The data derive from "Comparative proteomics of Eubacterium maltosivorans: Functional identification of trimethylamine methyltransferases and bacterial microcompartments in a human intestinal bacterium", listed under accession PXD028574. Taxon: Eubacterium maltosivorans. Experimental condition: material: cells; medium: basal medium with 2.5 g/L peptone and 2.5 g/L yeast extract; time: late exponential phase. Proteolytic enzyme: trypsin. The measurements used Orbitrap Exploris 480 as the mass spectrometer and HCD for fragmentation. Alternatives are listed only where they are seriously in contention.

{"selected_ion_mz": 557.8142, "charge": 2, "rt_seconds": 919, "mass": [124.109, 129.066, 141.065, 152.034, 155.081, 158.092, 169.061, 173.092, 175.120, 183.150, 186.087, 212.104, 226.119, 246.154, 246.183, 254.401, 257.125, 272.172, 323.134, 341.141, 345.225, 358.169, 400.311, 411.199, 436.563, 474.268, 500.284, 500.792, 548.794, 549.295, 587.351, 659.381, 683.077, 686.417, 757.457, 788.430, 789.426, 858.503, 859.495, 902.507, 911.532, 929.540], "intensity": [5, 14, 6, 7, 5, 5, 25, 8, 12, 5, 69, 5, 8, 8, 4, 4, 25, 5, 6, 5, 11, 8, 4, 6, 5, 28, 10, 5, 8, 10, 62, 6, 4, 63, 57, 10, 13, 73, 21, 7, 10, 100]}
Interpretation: GQATAVIEVAR
Reliability: confident, 99%
Chemical formula: C47H83N15O16
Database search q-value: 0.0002
Protein: IMP dehydrogenase (CPZ25_008460, A0A4P9C9K0)
Location: 330-340
Species: Eubacterium maltosivorans
Measured neutral mass: 1113.614 Da
What each peak is: 175.120: y1, 246.154: y2, 345.225: y3, 474.268: y4, 587.351: y5, 686.417: y6, 757.457: y7, 858.503: y8, 929.540: y9, 186.087: b2, 257.125: b3, 358.169: b4, 911.532: y9-H2O, 169.061: b2-NH3, 341.141: b4-NH3, 411.199: b5-H2O, 158.092: a2, 549.295: prec-NH3^2+, 155.081: internal AT-H2O, 173.092: internal AT